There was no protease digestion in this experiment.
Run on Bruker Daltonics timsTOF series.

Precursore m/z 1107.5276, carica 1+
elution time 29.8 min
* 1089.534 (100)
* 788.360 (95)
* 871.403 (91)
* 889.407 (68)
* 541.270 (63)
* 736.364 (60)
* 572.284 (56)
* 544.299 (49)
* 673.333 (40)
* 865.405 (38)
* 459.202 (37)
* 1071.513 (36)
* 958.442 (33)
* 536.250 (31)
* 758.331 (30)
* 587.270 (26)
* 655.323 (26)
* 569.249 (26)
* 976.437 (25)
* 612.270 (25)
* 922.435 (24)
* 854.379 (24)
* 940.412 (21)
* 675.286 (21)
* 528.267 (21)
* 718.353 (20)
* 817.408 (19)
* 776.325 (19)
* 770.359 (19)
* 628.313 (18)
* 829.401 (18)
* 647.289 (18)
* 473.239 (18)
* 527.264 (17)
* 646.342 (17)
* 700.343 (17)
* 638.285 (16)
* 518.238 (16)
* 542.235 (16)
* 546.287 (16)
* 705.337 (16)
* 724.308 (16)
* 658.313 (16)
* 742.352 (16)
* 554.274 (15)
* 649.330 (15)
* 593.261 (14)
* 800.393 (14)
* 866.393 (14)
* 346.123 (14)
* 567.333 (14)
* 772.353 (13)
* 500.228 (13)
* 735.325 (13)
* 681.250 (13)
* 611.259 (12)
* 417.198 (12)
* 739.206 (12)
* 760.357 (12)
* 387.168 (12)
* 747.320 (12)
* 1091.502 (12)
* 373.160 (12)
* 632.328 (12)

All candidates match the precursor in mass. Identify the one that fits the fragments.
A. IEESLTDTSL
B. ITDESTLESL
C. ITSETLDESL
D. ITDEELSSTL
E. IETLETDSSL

Pick A, IEESLTDTSL.

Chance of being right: 0.99
What each peak is:
- 346.123: EES internal
- 417.198: y4-H2O
- 459.202: b4
- 518.238: y5-H2O
- 536.250: y5
- 544.299: a5
- 554.274: b5-H2O
- 572.284: b5
- 649.330: y6
- 655.323: b6-H2O
- 673.333: b6
- 718.353: y7-H2O
- 736.364: y7
- 760.357: a7
- 788.360: b7
- 865.405: y8
- 871.403: b8-H2O
- 889.407: b8
- 976.437: b9